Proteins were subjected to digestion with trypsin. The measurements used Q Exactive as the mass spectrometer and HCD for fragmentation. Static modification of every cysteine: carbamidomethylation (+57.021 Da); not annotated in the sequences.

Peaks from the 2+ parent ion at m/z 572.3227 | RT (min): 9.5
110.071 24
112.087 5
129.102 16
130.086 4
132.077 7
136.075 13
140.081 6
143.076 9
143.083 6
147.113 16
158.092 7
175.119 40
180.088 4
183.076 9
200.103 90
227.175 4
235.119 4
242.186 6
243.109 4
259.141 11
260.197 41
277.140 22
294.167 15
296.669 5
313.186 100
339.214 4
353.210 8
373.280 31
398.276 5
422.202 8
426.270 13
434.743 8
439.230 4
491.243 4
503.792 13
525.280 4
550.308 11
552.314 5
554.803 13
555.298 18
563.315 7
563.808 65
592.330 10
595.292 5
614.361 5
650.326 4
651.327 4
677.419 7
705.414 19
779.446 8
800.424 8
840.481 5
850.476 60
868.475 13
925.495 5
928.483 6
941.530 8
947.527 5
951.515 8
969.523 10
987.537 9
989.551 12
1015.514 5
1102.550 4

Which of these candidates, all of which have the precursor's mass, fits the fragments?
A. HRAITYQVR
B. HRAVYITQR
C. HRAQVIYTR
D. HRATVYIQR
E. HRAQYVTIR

It is C, HRAQVIYTR.

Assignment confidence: 99%
Peaks accounted for:
110.071: H immonium
112.087: R-NH3 immonium
136.075: Y immonium
158.092: y1-NH3
175.119: y1
200.103: int. AQ
259.141: y2-NH3
277.140: b2-NH3
294.167: b2
296.669: b5^2
353.210: b6^2
422.202: y3-NH3
434.743: b7^2
439.230: y3
503.792: y8^2
552.314: y4
563.315: precursor-H2O^2
563.808: precursor-NH3^2
592.330: b5
677.419: a6
705.414: b6
779.446: y6
840.481: a7
850.476: y7
868.475: b7
941.530: a8
951.515: b8-H2O
969.523: b8
989.551: y8-NH3